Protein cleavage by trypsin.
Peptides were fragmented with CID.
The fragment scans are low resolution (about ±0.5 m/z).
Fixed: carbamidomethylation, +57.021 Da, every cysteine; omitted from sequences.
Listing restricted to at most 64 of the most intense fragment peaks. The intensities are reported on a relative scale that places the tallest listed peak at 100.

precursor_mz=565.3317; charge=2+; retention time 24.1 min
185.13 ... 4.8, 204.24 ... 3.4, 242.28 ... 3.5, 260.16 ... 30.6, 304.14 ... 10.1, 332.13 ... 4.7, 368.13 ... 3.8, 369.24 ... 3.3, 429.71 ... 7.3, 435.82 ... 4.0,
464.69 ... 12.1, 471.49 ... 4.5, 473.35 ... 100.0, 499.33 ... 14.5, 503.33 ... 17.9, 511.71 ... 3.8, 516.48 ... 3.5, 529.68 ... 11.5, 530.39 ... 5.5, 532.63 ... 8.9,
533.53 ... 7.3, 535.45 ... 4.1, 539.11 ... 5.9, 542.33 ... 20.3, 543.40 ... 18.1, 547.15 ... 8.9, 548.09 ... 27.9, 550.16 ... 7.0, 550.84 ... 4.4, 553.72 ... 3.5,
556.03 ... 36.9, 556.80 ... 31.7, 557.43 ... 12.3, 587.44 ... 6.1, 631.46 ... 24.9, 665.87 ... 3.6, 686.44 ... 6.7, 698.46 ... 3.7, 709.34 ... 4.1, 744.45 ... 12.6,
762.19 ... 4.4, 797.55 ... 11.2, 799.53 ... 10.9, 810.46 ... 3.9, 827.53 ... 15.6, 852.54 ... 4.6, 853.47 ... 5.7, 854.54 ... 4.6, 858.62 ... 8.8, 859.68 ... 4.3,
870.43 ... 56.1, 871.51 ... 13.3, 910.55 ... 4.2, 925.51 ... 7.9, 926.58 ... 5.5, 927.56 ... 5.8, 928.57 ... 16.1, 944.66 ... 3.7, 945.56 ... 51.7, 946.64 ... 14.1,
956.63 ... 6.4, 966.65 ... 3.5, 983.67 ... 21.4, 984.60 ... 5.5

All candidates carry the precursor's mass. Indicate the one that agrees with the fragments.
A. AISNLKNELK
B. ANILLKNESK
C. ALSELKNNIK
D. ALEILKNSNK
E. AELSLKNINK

(A)
b and y ions matched in the spectrum: 14 for A, 3 for B, 10 for C, 5 for D and 2 for E.

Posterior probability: 0.99
Assignments:
260.16,y2
503.33,y4
631.46,y5
744.45,y6
858.62,y7
945.56,y8
473.35,y8++
185.13,b2
499.33,b5
870.43,b8
983.67,b9
242.28,y2-H2O
927.56,y8-H2O
928.57,y8-NH3
368.13,b4-H2O
852.54,b8-H2O
853.47,b8-NH3
966.65,b9-NH3
556.03,precursor-H2O++
859.68,y7 iso1
871.51,b8 iso1
946.64,y8 iso1
984.60,b9 iso1